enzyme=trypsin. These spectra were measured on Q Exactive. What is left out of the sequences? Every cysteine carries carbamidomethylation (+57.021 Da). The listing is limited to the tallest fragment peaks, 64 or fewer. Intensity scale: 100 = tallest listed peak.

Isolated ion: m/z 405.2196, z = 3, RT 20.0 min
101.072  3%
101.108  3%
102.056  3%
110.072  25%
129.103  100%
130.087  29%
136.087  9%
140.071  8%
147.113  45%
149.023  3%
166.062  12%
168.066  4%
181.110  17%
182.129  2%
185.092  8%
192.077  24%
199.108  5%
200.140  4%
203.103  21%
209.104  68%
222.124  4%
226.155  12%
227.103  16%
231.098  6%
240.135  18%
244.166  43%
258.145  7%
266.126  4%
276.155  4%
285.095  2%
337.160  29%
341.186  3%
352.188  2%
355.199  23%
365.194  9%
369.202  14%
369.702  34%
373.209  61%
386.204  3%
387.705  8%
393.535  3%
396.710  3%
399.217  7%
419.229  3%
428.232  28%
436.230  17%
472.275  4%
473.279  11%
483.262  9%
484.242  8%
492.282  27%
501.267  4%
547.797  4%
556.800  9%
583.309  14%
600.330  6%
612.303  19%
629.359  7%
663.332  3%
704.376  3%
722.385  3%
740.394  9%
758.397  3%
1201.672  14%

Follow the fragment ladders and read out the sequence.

The 3+ precursor at m/z 405.2196 corresponds to a neutral mass of 1212.637 Da.

The y series goes from the C-terminus, and its starting value is water plus a proton (19.018):
y1 147.113: +128.095 = K
y2 244.166: +97.053 = P
y3 373.209: +129.043 = E
y4 501.267: +128.058 = Q
y5 629.359: +128.092 = K
y6 758.397: +129.038 = E
Step from the final y ion to the whole peptide (MH+): 455.25 = a gap (residues unknown)

Result: <gap 455.25>EKQEPK, incomplete where a mass is shown.

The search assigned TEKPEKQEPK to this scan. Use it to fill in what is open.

The gap of 455.25 is TEKP, calculated 455.238.
Calculated mass 1212.635 Da; observed 1212.637 Da.

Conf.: near certain
Fragment assignments: 101.072 is imm Q; 101.108 is imm K; 102.056 is imm E; 129.103 is y1-H2O; 130.087 is y1-NH3; 147.113 is y1; 203.103 is a2; 226.155 is y2-H2O; 231.098 is b2; 244.166 is y2; 341.186 is b3-H2O; 355.199 is y3-H2O; 373.209 is y3; 386.204 is internal EKQ; 399.217 is precursor-H2O+++; 419.229 is y7-H2O++; 428.232 is y7++; 483.262 is y4-H2O; 484.242 is y4-NH3; 492.282 is y8++; 501.267 is y4; 547.797 is y9-H2O++; 556.800 is y9++; 612.303 is internal PEKQE; 629.359 is y5; 740.394 is y6-H2O; 758.397 is y6